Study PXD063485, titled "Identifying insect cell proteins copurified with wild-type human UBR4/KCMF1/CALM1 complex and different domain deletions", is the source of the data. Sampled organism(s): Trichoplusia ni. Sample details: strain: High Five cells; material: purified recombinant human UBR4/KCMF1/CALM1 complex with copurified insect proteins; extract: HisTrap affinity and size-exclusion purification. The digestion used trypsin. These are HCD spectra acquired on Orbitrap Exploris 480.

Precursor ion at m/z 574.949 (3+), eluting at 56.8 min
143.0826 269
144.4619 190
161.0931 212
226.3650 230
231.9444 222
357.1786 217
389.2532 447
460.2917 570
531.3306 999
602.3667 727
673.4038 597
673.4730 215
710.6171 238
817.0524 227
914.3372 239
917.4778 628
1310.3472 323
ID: TSSVSC(+57.02)ALDEAAAALTR (prob. 90%)
Modifications: carbamidomethylation on C6
Chemical formula: C69H119N21O28S
Monoisotopic mass: 1721.8254 Da
Intensity explained: 71%
Protein: Ankyrin repeat domain-containing protein 17 isoform X1 (LOC113496677, A0A7E5VUF2)
Residues: 140-156
Precursor neutral mass: 1721.825 Da
Peak identities: 389.2532: y3, 460.2917: y4, 531.3306: y5, 602.3667: y6, 673.4038: y7, 917.4778: y9, 357.1786: b4-H2O, 161.0931: a2, 143.0826: internal AA